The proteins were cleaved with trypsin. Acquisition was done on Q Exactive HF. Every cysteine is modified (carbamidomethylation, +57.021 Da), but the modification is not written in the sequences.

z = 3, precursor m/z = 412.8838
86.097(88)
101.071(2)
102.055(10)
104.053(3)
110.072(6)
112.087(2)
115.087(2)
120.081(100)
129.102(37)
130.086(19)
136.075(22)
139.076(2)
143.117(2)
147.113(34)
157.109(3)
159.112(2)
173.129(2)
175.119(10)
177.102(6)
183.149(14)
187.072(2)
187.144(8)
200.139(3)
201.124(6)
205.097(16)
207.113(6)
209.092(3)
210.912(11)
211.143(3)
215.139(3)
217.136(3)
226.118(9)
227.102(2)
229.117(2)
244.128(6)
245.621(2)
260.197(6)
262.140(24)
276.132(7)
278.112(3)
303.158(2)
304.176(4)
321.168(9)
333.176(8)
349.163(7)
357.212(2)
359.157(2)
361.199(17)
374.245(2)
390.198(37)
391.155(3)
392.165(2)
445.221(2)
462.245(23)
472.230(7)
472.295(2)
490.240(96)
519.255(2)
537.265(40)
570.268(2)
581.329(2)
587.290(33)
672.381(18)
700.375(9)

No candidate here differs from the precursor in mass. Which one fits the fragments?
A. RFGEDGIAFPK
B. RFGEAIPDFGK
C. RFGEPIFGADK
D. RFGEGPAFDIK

C, RFGEPIFGADK.

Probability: 0.99
Explained peaks: L/I immonium (86.097) | E immonium (102.055) | R-17 immonium (112.087) | F immonium (120.081) | y1-18 (129.102) | y1-17 (130.086) | y1 (147.113) | internal FG-28 (177.102) | internal PI-28 (183.149) | internal GE (187.072) | internal FG (205.097) | internal EP-18 (209.092) | internal PI (211.143) | internal EP (227.102) | y2-18 (244.128) | b4^2 (245.621) | y2 (262.140) | internal FGA (276.132) | b2 (304.176) | y3 (333.176) | b3 (361.199) | y4 (390.198) | internal FGAD (391.155) | a4 (462.245) | b4-18 (472.230) | b4 (490.240) | y5-18 (519.255) | y5 (537.265) | b5-17 (570.268) | b5 (587.290) | a6 (672.381) | b6 (700.375)